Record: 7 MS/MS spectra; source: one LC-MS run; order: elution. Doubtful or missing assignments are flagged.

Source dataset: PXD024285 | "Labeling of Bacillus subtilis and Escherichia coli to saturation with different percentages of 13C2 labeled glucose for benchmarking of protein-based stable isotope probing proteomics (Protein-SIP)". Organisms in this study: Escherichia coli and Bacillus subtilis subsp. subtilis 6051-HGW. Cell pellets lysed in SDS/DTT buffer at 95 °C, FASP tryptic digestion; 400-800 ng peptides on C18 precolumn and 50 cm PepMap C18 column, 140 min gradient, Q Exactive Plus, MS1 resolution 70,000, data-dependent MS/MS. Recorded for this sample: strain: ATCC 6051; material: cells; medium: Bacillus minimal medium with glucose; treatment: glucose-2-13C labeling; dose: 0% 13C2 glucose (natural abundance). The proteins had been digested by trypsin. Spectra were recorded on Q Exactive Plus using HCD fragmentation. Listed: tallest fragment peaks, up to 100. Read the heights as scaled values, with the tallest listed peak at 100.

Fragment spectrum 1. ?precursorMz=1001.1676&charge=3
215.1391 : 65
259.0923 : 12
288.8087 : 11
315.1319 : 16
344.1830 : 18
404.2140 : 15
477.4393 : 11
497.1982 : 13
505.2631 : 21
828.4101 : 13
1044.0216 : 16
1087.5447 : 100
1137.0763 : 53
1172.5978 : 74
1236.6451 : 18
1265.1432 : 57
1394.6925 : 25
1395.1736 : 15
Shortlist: {"TLEEGQAVSFEIVEGNRGPQAANVTK[Carbamidomethyl]EA": 0.35}
Precursor neutral mass: 3000.481 Da
Peaks accounted for:
  215.1391 b2
  259.0923 int EE
  315.1319 int EGQ
  344.1830 b3
  404.2140 y3
  505.2631 y4
  828.4101 b8
  1044.0216 y19^2
  1087.5447 y20^2
  1137.0763 y21^2
  1172.5978 y22^2
  1236.6451 y23^2
  1265.1432 y24^2
  1394.6925 y13-H2O

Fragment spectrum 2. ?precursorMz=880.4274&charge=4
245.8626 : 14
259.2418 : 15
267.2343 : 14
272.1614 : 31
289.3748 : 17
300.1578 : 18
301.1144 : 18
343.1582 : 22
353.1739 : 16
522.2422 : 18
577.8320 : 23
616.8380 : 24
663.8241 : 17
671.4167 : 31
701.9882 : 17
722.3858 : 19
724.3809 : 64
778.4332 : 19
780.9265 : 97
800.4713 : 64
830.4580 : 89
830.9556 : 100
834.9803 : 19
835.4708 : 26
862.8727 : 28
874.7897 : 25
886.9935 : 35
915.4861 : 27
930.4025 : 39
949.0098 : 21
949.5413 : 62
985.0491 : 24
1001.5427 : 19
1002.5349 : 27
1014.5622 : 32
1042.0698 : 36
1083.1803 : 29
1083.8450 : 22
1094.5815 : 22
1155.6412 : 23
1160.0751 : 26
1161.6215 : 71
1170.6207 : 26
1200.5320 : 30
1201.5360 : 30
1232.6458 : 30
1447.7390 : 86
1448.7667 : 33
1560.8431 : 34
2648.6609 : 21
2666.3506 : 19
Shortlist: {"SAIANAEHNYEMDANN[Deamidated]LVISQAFVDEGPTLKR": 0.45, "SAIANAEHNYEMDAN[Deamidated]NLVISQAFVDEGPTLKR": 0.40}
Protein: Large ribosomal subunit protein uL22 (rplV, P42060) | Location: 53-84 | Precursor neutral mass: 3517.680 Da
Peaks accounted for for the leading candidate:
  272.1614 b3
  301.1144 int DAN
  616.8380 y11^2
  671.4167 y6
  724.3809 y13^2
  780.9265 y14^2
  800.4713 y7
  830.4580 y15^2
  830.9556 y15^2 M+1
  886.9935 y16^2
  915.4861 y8
  930.4025 b17^2
  1001.5427 y18^2
  1014.5622 y9
  1083.1803 y29^3
  1094.5815 y20^2
  1160.0751 y21^2
  1161.6215 y10
  1200.5320 b11
  1201.5360 b11 M+1
  1232.6458 y11
  1447.7390 y13
  1560.8431 y14

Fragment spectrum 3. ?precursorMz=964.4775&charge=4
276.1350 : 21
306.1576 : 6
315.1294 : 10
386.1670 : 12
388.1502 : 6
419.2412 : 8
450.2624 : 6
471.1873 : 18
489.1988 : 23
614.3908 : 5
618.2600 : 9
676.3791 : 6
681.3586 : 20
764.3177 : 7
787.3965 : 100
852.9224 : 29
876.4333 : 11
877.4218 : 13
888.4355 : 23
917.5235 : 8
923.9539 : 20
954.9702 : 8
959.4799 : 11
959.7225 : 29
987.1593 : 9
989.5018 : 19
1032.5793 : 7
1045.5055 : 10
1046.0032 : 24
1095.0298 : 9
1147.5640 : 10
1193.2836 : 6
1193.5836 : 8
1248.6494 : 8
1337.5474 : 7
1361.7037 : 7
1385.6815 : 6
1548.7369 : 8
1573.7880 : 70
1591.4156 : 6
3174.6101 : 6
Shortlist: {"QFETFQILNEKGEVVNEAAMPDLTDDQLKELMR via the M+3 peak": 0.85}
Modified residues: none | Intensity explained: 80% | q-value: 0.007 | Protein: Pyruvate dehydrogenase E1 component subunit alpha (pdhA, P21881) | Location: 22-54 | Precursor neutral mass: 3853.881 Da (M+3 peak) | Order not fixed by the main ion series: Q1-F2, E3-V14, N16-E17, P21-D22, L23-T24, Q27-L28, K29-E30, M32-R33
Peaks accounted for:
  276.1350 b2
  306.1576 y2
  315.1294 int NEA
  386.1670 int NEAA
  388.1502 b3-NH3
  419.2412 y3
  450.2624 y7-H2O^2
  489.1988 b4-NH3
  676.3791 y5
  681.3586 y11^2
  764.3177 b6-NH3
  787.3965 y13^2
  852.9224 y14^2
  876.4333 b7-H2O
  888.4355 y15^2
  917.5235 y7
  923.9539 y16^2
  959.4799 precursor-NH3^4
  959.7225 precursor-NH3^4 M+1
  989.5018 b8-H2O
  1045.5055 y18^2
  1046.0032 y18^2 M+1
  1095.0298 y19^2
  1147.5640 y9
  1361.7037 y11
  1573.7880 y13

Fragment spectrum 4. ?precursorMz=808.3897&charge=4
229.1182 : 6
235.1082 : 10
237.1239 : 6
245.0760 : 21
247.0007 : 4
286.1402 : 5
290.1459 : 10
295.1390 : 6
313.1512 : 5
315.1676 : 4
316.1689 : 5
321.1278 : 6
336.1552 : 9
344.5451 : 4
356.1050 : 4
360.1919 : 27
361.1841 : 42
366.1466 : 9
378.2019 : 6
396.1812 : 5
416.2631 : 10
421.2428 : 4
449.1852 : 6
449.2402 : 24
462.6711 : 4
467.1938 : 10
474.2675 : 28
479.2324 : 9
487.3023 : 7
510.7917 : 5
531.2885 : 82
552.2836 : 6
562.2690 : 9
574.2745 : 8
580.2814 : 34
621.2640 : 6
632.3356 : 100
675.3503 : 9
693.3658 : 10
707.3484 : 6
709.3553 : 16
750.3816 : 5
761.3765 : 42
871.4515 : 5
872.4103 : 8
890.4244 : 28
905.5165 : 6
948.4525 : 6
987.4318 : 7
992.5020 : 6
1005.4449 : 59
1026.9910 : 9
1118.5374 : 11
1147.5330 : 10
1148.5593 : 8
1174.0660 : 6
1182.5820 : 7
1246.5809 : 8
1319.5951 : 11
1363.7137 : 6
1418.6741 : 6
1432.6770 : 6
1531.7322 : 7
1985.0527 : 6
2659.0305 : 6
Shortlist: {"ITYAMIGDPSQTISRN[Deamidated]FDVLDEETGLADR via the M+2 peak": 0.70, "ITYAMIGDPSQ[Deamidated]TISRNFDVLDEETGLADR via the M+2 peak": 0.20}
Protein: Alkyl hydroperoxide reductase C (ahpC, P80239) | Location: 92-120 | Precursor neutral mass: 3229.530 Da (M+2 peak)
Peaks accounted for for the leading candidate:
  229.1182 int LD
  235.1082 int YA
  245.0760 int DE
  286.1402 int IGD
  290.1459 y2
  295.1390 int PSQ-H2O
  313.1512 int PSQ
  316.1689 int AMI
  336.1552 int TYA
  360.1919 b3-H2O
  361.1841 y3
  366.1466 int YAM
  378.2019 b3
  421.2428 a4
  449.2402 b4
  467.1938 int TYAM
  474.2675 y4
  479.2324 int YAMI
  531.2885 y5
  552.2836 a5
  562.2690 b5-H2O
  580.2814 b5
  632.3356 y6
  675.3503 b6-H2O
  693.3658 b6
  750.3816 b7
  761.3765 y7
  872.4103 y8-H2O
  890.4244 y8
  987.4318 y9-H2O
  1005.4449 y9
  1118.5374 y10
  1174.0660 y21-NH3^2
  1182.5820 y21^2

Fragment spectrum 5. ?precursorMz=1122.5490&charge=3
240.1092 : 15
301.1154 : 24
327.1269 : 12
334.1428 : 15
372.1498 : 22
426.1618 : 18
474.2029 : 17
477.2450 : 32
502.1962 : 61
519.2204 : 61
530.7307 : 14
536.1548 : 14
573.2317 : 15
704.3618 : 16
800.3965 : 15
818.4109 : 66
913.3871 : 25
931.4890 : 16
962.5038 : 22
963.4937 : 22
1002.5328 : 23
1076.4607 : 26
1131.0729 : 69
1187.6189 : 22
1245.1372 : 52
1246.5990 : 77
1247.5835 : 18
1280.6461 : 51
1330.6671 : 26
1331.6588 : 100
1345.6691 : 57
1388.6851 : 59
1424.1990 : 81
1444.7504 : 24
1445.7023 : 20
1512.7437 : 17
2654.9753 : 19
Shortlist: {"FADNAADTADIGFDAQLK[Carbamidomethyl]VVDEAINQVSSQR": 0.65, "FADNAADTADIGFD[Carbamidomethyl]AQLKVVDEAINQVSSQR": 0.05}
Precursor neutral mass: 3364.625 Da
Peaks accounted for for the leading candidate:
  301.1154 int ADN
  334.1428 b3
  372.1498 int ADNA
  477.2450 y4
  502.1962 b5-NH3
  519.2204 b5
  573.2317 b6-NH3
  704.3618 y6
  800.3965 y7-H2O
  818.4109 y7
  931.4890 y8
  962.5038 y17-H2O^2
  1002.5328 y9
  1131.0729 y20^2
  1187.6189 y21^2
  1245.1372 y22^2
  1246.5990 y11
  1280.6461 y23^2
  1331.6588 b25^2
  1345.6691 y12
  1388.6851 y25^2
  1424.1990 y26^2
  1444.7504 y13

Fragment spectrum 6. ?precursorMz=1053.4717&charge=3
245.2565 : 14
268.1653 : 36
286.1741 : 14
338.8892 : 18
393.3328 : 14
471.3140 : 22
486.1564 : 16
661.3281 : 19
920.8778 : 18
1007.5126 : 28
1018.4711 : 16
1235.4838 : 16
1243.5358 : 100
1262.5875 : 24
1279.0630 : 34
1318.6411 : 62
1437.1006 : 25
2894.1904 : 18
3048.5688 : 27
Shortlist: {"ATIANMAPEYGATC[Carbamidomethyl]GFFPVDEEALNYLR with a potassium ion in place of a proton (+37.956 Da) (unlocalised)": 0.40}
Precursor neutral mass: 3157.393 Da
Peaks accounted for:
  268.1653 b3-H2O
  286.1741 b3
  1007.5126 y8
  1243.5358 y21^2
  1279.0630 y22^2
  1318.6411 y11
  1437.1006 y25^2

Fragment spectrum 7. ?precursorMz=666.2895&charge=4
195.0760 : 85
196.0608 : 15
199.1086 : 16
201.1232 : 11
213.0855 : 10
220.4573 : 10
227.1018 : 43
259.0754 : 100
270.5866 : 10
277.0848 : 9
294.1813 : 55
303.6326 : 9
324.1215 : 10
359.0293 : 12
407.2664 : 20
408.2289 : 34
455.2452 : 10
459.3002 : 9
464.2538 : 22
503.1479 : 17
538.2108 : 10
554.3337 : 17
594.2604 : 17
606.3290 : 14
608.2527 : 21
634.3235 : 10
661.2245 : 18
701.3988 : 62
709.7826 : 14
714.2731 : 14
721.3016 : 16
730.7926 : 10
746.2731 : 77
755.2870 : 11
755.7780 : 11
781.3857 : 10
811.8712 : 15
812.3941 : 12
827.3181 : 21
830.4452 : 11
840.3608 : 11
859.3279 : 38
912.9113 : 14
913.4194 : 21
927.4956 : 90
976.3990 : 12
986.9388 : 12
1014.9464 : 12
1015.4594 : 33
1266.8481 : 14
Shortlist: {"EM[Oxidation]EDLGFSDFNLGPEPEFFLFK, carrying a calcium ion in place of two protons (+37.947 Da) at an undetermined site": 0.40}
Precursor neutral mass: 2661.129 Da
Peaks accounted for:
  213.0855 b2-CH4SO
  259.0754 b2-H2O
  277.0848 b2
  294.1813 y2
  407.2664 y3
  408.2289 int FFL
  455.2452 y7-H2O^2
  464.2538 y7^2
  503.1479 b4-H2O
  554.3337 y4
  634.3235 int PEFFL
  701.3988 y5
  830.4452 y6
  912.9113 y15^2
  913.4194 y15^2 M+1
  927.4956 y7
  1014.9464 y17^2